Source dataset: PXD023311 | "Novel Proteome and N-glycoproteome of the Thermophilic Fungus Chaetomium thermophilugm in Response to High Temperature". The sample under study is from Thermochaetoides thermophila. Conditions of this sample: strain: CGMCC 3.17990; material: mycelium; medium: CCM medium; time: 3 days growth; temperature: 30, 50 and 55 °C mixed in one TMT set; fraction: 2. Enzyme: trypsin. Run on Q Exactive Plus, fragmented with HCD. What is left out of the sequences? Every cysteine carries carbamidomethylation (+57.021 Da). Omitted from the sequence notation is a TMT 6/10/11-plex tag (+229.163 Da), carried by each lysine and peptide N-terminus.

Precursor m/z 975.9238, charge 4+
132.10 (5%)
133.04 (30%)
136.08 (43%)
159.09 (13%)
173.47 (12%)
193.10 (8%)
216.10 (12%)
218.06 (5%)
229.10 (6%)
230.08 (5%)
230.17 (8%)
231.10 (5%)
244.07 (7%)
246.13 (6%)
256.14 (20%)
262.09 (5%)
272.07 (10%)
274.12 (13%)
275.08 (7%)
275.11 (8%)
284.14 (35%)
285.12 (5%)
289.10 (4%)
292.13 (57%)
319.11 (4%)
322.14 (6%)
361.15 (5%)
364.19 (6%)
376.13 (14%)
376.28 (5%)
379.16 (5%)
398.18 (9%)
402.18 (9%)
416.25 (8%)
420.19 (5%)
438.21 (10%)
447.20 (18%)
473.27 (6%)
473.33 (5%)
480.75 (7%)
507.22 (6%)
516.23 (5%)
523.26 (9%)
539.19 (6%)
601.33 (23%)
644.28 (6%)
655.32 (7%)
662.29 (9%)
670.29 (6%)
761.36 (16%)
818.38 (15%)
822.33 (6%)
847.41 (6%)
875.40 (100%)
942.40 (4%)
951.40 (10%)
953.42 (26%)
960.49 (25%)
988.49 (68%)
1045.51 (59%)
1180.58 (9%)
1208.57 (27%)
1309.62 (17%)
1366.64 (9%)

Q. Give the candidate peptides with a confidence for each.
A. WGQCGGIGYTGCTNCVAGTTCTELNPWYSQCL
Conf.: firm, 99%

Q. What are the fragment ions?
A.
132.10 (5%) y1
133.04 (30%) imm(C(cam))
136.08 (43%) imm(Y)
159.09 (13%) imm(W)
173.47 (12%) ?
193.10 (8%) ?
216.10 (12%) internal-TN
218.06 (5%) internal-CG
229.10 (6%) ?
230.08 (5%) ?
230.17 (8%) tag ion
231.10 (5%) internal-TE
244.07 (7%) internal-CT-H2O
246.13 (6%) ?
256.14 (20%) internal-PW-CO
262.09 (5%) internal-CT
272.07 (10%) ?
274.12 (13%) y2-H2O
275.08 (7%) internal-NC
275.11 (8%) ?
284.14 (35%) internal-PW
285.12 (5%) ?
289.10 (4%) internal-QC
292.13 (57%) y2
319.11 (4%) internal-TGC
322.14 (6%) internal-GYT
361.15 (5%) internal-YSQ-H2O
364.19 (6%) ?
376.13 (14%) internal-CTN
376.28 (5%) ?
379.16 (5%) internal-YSQ
398.18 (9%) internal-NPW
402.18 (9%) y3-H2O
416.25 (8%) b1
420.19 (5%) y3
438.21 (10%) ?
447.20 (18%) internal-PWY
473.27 (6%) b2
473.33 (5%) ?
480.75 (7%) ?
507.22 (6%) y4
516.23 (5%) ?
523.26 (9%) ?
539.19 (6%) internal-YSQC
601.33 (23%) b3
644.28 (6%) ?
655.32 (7%) ?
662.29 (9%) internal-PWYSQ
670.29 (6%) y5
761.36 (16%) b4
818.38 (15%) b5
822.33 (6%) internal-PWYSQC
847.41 (6%) a6
875.40 (100%) b6
942.40 (4%) ?
951.40 (10%) ?
953.42 (26%) y7
960.49 (25%) a7
988.49 (68%) b7
1045.51 (59%) b8
1180.58 (9%) a9
1208.57 (27%) b9
1309.62 (17%) b10
1366.64 (9%) b11

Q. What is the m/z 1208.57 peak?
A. The signal at m/z 1208.57 corresponds to b9, namely the first 9 residues (WGQCGGIGY), charge 1+.

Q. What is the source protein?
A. Glucanase (CTHT_0031000, G0S477, Chaetomium thermophilum), residues 499 to 530.